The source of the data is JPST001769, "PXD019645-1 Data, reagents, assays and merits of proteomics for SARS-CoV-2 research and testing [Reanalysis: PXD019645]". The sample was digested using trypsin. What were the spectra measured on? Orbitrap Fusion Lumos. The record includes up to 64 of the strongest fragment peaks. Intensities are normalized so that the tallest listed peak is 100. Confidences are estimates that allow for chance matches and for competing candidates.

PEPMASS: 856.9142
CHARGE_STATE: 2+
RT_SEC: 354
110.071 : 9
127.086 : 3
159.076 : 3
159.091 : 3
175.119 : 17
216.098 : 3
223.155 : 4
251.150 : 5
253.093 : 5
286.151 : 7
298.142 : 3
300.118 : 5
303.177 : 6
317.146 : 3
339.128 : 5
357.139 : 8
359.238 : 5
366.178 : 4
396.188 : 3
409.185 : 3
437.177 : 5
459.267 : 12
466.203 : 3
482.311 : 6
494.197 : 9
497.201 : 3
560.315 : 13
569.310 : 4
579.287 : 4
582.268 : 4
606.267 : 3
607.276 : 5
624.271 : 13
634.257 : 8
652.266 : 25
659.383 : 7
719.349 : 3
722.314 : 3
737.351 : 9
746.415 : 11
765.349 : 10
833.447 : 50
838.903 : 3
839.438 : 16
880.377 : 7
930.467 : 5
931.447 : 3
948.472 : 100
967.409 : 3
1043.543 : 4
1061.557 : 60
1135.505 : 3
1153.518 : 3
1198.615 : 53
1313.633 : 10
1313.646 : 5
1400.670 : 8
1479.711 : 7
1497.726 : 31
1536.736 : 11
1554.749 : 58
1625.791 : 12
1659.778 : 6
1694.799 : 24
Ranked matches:
1) SAGPSDHIDSSVTGVQR (confidence 99%)
Modified residues: none; Molecular formula: C69H113N23O28; Bonds covered: 15 of 16; Order not fixed by the main ion series: G14-V15
Peaks accounted for: 110.071: H immonium | 159.076: b(2) | 175.119: y(1) | 216.098: b(3) | 223.155: HI-CO internal | 251.150: HI internal | 253.093: DH internal | 286.151: y(2)-NH3 | 300.118: PSD internal | 303.177: y(2) | 357.139: GPSD internal | 366.178: DHI internal | 437.177: PSDH internal | 459.267: y(4) | 497.201: b(6)-H2O | 560.315: y(5) | 624.271: a(7) | 634.257: b(7)-H2O | 652.266: b(7) | 659.383: y(6) | 737.351: a(8) | 746.415: y(7) | 765.349: b(8) | 833.447: y(8) | 880.377: b(9) | 930.467: y(9)-H2O | 931.447: y(9)-NH3 | 948.472: y(9) | 967.409: b(10) | 1043.543: y(10)-H2O | 1061.557: y(10) | 1135.505: b(12)-H2O | 1153.518: b(12) | 1198.615: y(11) | 1313.646: y(12) | 1400.670: y(13) | 1479.711: y(14)-H2O | 1497.726: y(14) | 1536.736: y(15)-H2O | 1554.749: y(15) | 1625.791: y(16)